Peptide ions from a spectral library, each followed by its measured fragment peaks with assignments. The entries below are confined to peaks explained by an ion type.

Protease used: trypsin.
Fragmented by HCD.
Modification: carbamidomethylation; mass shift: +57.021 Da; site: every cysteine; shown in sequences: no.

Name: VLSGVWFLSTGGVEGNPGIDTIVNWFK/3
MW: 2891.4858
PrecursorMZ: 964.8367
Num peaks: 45
213.159 76 b(2)
214.118 43 int. GGV
216.097 29 int. TGG
226.118 22 int. SGV-H2O
240.132 14 int. LSG-H2O
244.129 61 int. SGV
258.143 14 int. LSG
268.165 34 int. PGI
276.169 13 y(2)-H2O
294.181 86 y(2)
303.130 19 int. STGG
312.155 31 int. IDT-H2O
315.165 19 int. TGGV
327.203 14 int. IVN
329.218 35 a(4)
330.167 31 int. IDT
339.203 22 b(4)-H2O
343.161 15 int. GGVE
357.214 53 b(4)
383.192 100 int. PGID
400.198 15 int. VNW
428.286 24 a(5)
429.235 12 int. DTIV
430.207 30 int. SGVW
438.274 12 b(5)-H2O
447.238 14 int. WFL
448.199 16 int. NWF
456.282 20 b(5)
480.261 54 y(3)
484.240 30 int. PGIDT
577.276 40 y(4)-NH3
594.303 83 y(4)
597.325 32 int. PGIDTI
642.358 13 b(6)
645.341 36 y(11)^2+
676.346 14 y(5)-NH3
693.373 66 y(5)
789.427 39 b(7)
806.457 25 y(6)
907.502 30 y(7)
1022.525 69 y(8)
1135.626 14 y(9)
1192.622 41 y(10)
1272.667 13 y(11)-NH3
1289.695 69 y(11)
Certainty: confident

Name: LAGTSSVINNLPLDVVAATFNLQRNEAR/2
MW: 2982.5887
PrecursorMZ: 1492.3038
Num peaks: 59
228.134 12 int. IN
229.094 9 int. NN
229.130 6 y(2)-NH3
242.149 5 b(3)
246.156 80 y(2)
325.187 7 b(4)-H2O
326.171 20 int. PLD
342.177 22 int. INN
343.196 7 b(4)
375.199 9 y(3)
412.217 5 b(5)-H2O
425.240 13 int. PLDV
455.261 7 int. INNL
472.211 8 y(4)-NH3
489.241 19 y(4)
499.249 11 b(6)-H2O
524.309 7 int. PLDVV
588.336 10 a(7)
598.318 26 b(7)-H2O
616.331 13 b(7)
628.318 5 y(5)-NH3
645.343 7 y(5)
711.400 9 b(8)-H2O
729.408 7 b(8)
756.367 9 y(6)-NH3
773.405 6 y(6)
786.422 6 y(14)-NH3^2+
794.930 100 y(14)^2+
843.460 6 b(9)
869.455 9 y(7)-NH3
886.476 7 y(7)
940.482 14 b(10)-NH3
957.507 30 b(10)
983.496 17 y(8)-NH3
1014.056 11 y(18)^2+
1052.572 7 b(11)-H2O
1053.567 11 b(11)-NH3
1062.563 5 y(19)-NH3^2+
1070.588 16 b(11)
1130.570 10 y(9)-NH3
1231.621 18 y(10)-NH3
1302.657 16 y(11)-NH3
1373.692 25 y(12)-NH3
1390.720 6 y(12)
1395.739 7 b(14)
1472.750 19 y(13)-NH3
1477.793 9 b(15)-NH3
1483.297 16 parent-H2O^2+
1483.789 58 parent-NH3^2+
1571.828 30 y(14)-NH3
1588.855 61 y(14)
1686.866 13 y(15)-NH3
1896.993 65 y(17)-NH3
1914.024 18 y(17)
2010.096 11 y(18)-NH3
2124.110 5 y(19)-NH3
2238.147 14 y(20)-NH3
2351.227 6 y(21)-NH3
2738.419 9 b(26)
Certainty: confident

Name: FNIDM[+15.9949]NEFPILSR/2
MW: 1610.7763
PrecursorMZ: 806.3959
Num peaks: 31
112.087 4 imm(R-NH3)
120.081 100 imm(F)
158.092 6 y(1)-NH3
173.128 6 int. LS-CO
175.119 28 y(1)
183.112 5 int. LS-H2O
183.148 6 int. PI-CO
200.139 10 int. NI-CO
201.123 8 int. LS
211.143 7 int. PI
216.097 4 int. NE-CO
228.134 6 int. NI
229.118 4 int. ID
234.123 8 a(2)
244.091 4 int. NE
245.092 11 b(2)-NH3
245.125 7 y(2)-NH3
262.118 34 b(2)
262.150 11 y(2)
263.069 4 int. DM[+15.9949]
324.228 3 int. PIL
358.212 4 y(3)-NH3
375.234 6 y(3)
376.156 2 int. IDM[+15.9949]
488.319 2 y(4)
568.349 5 y(5)-NH3
585.372 20 y(5)
732.442 13 y(6)
861.483 4 y(7)
975.527 6 y(8)
1173.588 11 y(10)-CH4SO
Certainty: confident

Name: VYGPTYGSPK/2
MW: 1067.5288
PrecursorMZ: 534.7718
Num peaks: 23
74.061 2 imm(T)
84.081 23 imm(K-NH3)
129.102 24 y(1)-H2O
130.086 6 y(1)-NH3
136.076 100 imm(Y)
147.113 9 y(1)
226.155 4 y(2)-H2O
235.144 30 a(2)
238.118 4 int. GPT-H2O
244.165 14 y(2)
256.129 3 int. GPT
263.138 4 b(2)
331.199 5 y(3)
370.210 5 y(4)-H2O
375.194 2 y(7)^2+
388.219 5 y(4)
551.282 5 y(5)
634.319 3 y(6)-H2O
652.332 4 y(6)
749.382 3 y(7)
788.389 3 y(8)-H2O
806.403 12 y(8)
969.465 2 y(9)
Certainty: confident

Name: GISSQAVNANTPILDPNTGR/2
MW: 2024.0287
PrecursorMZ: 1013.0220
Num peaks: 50
141.065 1 int. TG-H2O
143.118 10 a(2)
147.076 2 int. SS-CO
157.061 4 int. SS-H2O
158.092 5 y(1)-NH3
159.077 1 int. TG
171.113 7 b(2)
172.107 1 int. QA-CO
175.071 4 int. SS
175.119 11 y(1)
183.114 1 int. IS-H2O
183.149 3 int. PI-CO
186.087 2 int. NA
198.087 4 int. SQ-H2O
200.103 3 int. QA
201.123 3 int. IS
211.143 2 int. PI
212.103 7 int. PN
215.114 1 y(2)-NH3
216.098 9 int. SQ
232.140 3 y(2)
240.134 4 b(3)-H2O
255.109 1 int. NTG-H2O
258.145 4 b(3)
269.124 2 int. SQA-H2O
273.117 1 int. NTG
285.119 4 int. SSQ-H2O
285.157 2 int. AVN
287.135 4 int. SQA
295.140 2 int. NTP-H2O
299.170 2 int. QAV
303.130 4 int. SSQ
312.189 2 int. TPI
313.150 4 int. NTP
316.163 3 y(3)-NH3
327.132 1 int. DPN
327.168 2 b(4)-H2O
333.188 3 y(3)
374.167 5 int. SSQA
401.179 1 int. NANT
430.206 3 y(4)-NH3
439.257 4 int. PILD
455.225 1 b(5)-H2O
544.284 100 y(5)
659.312 3 y(6)
982.532 7 y(9)
1083.579 2 y(10)
1197.628 2 y(11)
1481.759 1 b(15)
1482.760 2 b(15) iso1
Certainty: confident